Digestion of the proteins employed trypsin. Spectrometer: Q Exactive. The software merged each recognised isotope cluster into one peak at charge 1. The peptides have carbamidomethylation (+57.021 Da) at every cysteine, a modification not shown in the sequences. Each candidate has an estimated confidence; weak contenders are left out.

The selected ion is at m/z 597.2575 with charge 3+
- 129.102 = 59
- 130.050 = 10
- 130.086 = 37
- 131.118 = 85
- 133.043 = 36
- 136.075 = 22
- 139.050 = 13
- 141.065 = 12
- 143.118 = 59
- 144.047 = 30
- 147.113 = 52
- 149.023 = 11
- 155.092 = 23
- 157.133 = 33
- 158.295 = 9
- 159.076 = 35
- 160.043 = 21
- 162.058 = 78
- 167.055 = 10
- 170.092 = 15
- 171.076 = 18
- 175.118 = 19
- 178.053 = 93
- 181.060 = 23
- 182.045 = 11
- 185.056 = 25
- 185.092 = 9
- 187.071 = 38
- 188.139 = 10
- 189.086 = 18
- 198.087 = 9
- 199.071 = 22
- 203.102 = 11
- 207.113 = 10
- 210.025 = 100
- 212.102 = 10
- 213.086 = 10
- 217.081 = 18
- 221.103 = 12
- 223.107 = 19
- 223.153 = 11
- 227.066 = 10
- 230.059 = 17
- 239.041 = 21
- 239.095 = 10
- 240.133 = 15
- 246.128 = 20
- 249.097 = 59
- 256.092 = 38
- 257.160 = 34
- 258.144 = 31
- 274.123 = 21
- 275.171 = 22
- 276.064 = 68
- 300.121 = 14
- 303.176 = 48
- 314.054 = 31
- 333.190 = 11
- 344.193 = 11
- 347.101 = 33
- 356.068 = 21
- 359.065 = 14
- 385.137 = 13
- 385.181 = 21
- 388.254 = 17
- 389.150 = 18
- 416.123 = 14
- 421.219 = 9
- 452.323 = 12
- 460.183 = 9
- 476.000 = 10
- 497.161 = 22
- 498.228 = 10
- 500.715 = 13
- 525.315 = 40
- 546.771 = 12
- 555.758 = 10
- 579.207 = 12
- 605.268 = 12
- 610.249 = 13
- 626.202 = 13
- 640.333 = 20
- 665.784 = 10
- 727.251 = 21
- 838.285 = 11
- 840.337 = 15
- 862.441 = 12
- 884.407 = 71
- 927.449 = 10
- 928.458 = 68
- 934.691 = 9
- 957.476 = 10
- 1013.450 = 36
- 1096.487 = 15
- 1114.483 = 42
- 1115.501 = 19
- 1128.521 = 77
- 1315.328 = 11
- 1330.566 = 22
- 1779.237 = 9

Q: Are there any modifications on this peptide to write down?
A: No modifications to list.

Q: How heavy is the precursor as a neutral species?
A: By the relation M = (m/z − 1.00728) × 3, M is 1788.751 Da.

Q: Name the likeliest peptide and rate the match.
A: LCDASETEDEDHIQK
Probability: 0.99

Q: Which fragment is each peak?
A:
m/z 129.102: y1-H2O
m/z 130.086: y1-NH3
m/z 133.043: imm C(cam)
m/z 147.113: y1
m/z 246.128: a2
m/z 257.160: y2-H2O
m/z 258.144: y2-NH3
m/z 274.123: b2
m/z 275.171: y2
m/z 347.101: internal CDA
m/z 388.254: y3
m/z 389.150: b3
m/z 460.183: b4
m/z 497.161: internal DEDH
m/z 498.228: y8-H2O²⁺
m/z 525.315: y4
m/z 640.333: y5
m/z 665.784: y11²⁺
m/z 884.407: y7
m/z 1013.450: y8
m/z 1096.487: y9-H2O
m/z 1114.483: y9
m/z 1330.566: y11

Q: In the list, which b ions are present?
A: b2, b3 and b4.